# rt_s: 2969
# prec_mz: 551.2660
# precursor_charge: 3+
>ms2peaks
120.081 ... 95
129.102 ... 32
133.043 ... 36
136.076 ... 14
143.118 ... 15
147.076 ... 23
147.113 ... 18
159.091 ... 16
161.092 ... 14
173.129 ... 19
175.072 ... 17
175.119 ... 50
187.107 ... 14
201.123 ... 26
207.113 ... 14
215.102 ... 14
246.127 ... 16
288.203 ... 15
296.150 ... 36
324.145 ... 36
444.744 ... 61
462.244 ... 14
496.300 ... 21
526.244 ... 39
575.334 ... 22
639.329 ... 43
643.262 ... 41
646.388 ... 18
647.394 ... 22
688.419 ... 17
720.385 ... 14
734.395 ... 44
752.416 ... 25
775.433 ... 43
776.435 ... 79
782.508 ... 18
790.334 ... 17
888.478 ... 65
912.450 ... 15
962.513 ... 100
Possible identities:
  RYYC[+57.0215]FQGNQFLR	very likely, 85%
Mass error: +2.2 ppm
Explained intensity: 25%
Bond coverage: 5 of 11
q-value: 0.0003
From protein: Hemopexin (HPX, P02790)
Taxon: Homo sapiens
Stretches of unproven order: R1-C4, G7-F10
Peak labels: 175.119 [y(1)], 288.203 [y(2)], 734.395 [y(6)], 643.262 [b(4)], 790.334 [b(5)], 120.081 [imm(F)], 133.043 [imm(C(cam))], 136.076 [imm(Y)]

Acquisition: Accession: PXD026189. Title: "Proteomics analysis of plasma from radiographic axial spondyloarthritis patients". Organism of origin: Homo sapiens. Recorded for this sample: material: depleted plasma; treatment: adalimumab; clinical group: axial spondyloarthritis, non-responder. Protease used: trypsin. The mass spectrometer used for acquisition was Q Exactive HF.